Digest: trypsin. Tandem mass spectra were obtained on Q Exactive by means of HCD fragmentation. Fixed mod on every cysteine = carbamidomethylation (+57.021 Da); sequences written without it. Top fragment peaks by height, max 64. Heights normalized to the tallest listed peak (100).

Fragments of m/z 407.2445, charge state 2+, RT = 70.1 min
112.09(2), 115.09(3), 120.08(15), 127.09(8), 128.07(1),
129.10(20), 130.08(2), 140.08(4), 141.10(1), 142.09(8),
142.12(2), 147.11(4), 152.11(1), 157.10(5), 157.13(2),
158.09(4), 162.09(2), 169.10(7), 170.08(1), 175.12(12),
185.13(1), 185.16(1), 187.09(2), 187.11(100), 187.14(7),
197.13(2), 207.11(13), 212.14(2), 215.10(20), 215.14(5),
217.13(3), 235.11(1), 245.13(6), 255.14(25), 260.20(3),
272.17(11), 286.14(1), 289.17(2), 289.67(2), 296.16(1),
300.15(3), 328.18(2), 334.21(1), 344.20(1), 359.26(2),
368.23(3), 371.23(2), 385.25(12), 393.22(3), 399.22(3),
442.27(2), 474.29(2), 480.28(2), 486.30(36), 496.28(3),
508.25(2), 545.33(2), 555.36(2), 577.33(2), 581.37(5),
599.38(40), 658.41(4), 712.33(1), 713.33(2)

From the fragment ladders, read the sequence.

Precursor (2+) at m/z 407.2445: neutral mass 812.474 Da.

Reading the y ions from the C-terminus, with water plus a proton (19.018) as the start:
y1 175.12: +156.10 = R
y2 272.17: +97.05 = P
y3 385.25: +113.08 = L/I
y4 486.30: +101.05 = T
y5 599.38: +113.08 = L/I
Last y -> MH+ (whole peptide): 214.10 = possibly D + V (order not shown)

Reading the b ions from the N-terminus, with a proton (1.007) as the start:
b2 215.10: +214.09 = possibly D + V (order not shown)
b3 328.18: +113.08 = L/I

Combined: <gap 214.09>LTLPR. These steps give only the mass of each gap. Read L as L or I.

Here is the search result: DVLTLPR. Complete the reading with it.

- DV: calculated 214.095, observed 214.09
Calculated mass 812.476 Da; observed 812.474 Da.

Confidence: 0.98
Assignments: 187.11 a2; 599.38 y5; 486.30 y4; 255.14 y2-NH3; 215.10 b2; 385.25 y3; 175.12 y1; 272.17 y2; 187.14 int(LT-CO); 215.14 int(LT); 581.37 y5-H2O; 158.09 y1-NH3; 368.23 y3-NH3; 112.09 Imm-R-NH3; 328.18 b3; 197.13 int(LT-H2O)